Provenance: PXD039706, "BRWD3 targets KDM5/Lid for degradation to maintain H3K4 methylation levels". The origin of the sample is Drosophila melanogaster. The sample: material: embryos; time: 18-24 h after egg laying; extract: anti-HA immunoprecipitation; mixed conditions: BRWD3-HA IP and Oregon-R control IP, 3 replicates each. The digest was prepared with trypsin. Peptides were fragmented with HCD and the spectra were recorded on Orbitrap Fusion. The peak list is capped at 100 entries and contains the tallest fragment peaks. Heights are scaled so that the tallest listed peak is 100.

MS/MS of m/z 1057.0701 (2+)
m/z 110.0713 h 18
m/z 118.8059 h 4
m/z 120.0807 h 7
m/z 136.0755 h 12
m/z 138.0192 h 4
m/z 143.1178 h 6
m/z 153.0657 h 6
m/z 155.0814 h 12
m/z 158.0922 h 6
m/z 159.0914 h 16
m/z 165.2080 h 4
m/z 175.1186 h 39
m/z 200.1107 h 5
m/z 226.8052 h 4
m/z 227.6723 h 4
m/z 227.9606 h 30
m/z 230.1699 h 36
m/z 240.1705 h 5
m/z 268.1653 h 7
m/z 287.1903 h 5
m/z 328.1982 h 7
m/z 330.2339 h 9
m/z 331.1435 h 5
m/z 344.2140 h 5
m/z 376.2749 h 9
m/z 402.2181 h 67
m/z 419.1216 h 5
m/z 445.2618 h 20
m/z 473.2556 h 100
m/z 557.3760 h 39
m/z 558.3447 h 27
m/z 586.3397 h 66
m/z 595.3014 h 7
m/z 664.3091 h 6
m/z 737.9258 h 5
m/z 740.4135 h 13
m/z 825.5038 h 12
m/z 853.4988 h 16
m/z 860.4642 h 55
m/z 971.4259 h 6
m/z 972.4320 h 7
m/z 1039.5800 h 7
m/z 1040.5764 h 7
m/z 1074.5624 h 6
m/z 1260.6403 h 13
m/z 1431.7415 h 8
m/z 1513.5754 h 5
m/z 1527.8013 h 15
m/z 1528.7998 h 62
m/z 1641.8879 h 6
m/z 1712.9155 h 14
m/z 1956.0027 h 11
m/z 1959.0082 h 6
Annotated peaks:
| m/z | ion |
|---|---|
| 175.1186 | y1 |
| 557.3760 | y5 |
| 860.4642 | y8 |
| 1074.5624 | y10 |
| 1260.6403 | y11 |
| 1527.8013 | y14 |
| 287.1903 | b1 |
| 402.2181 | b2 |
| 473.2556 | b3 |
| 586.3397 | b4 |
| 740.4135 | b6 |
| 853.4988 | b7 |
| 1039.5800 | b8 |
| 158.0922 | y1-NH3 |
| 328.1982 | y3-NH3 |
| 445.2618 | a3 |
| 558.3447 | a4 |
| 825.5038 | a7 |
| 155.0814 | internal PG |
| 268.1653 | internal LPG |
| 419.1216 | internal DGMD |
| 159.0914 | immonium W |
| 230.1699 | cleaved tag |
| 1040.5764 | b8 isotope |
Plausible peptides: {"[TMT6plex]-GDALPGIWVDGMDVLAVR": "high, 99%"}
Mods: a TMT 6/10/11-plex tag on the N-terminus; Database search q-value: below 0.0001; Neutral mass: 2112.126 Da; Residues the ladder does not order: P5-G6, V9-D10, G11-D13, V14-V17